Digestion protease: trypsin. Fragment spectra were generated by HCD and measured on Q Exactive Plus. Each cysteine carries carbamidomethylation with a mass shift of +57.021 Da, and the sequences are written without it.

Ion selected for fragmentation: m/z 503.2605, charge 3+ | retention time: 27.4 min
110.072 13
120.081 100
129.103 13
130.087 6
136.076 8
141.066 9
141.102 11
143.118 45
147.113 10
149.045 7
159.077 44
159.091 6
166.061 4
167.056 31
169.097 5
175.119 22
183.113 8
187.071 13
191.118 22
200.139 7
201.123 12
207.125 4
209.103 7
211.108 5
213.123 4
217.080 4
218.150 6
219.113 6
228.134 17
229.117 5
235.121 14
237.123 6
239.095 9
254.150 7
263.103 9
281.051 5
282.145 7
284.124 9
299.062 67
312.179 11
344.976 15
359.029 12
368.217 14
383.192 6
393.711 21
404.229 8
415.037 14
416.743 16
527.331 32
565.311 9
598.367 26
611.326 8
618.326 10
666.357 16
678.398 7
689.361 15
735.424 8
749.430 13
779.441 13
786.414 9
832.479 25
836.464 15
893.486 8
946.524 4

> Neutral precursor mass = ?
1506.760 Da, where the mass equals 3 times (m/z − 1.00728).

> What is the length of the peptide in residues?
Number of residues: 14.

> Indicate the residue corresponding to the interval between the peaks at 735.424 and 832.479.
Subtraction gives 97.055, which matches the residue mass of proline (P) (97.053).

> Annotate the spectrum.
175.119 [y1], 527.331 [y5], 598.367 [y6], 735.424 [y7], 368.217 [y7^2+], 832.479 [y8], 416.743 [y8^2+], 946.524 [y9], 187.071 [b2], 159.077 [a2], 110.072 [imm. H], 120.081 [imm. F]

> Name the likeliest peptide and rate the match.
DAFDINPHAPLAAR
Match confidence: 0.99
Runners-up: none close

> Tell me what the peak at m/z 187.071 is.
m/z: 187.071 | Ion: b2 | Description: the first 2 residues (DA), charge 1+

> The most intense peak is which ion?
It is imm. F at m/z 120.081: the immonium ion of phenylalanine.

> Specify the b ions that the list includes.
b2.

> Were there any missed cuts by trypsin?
It has none.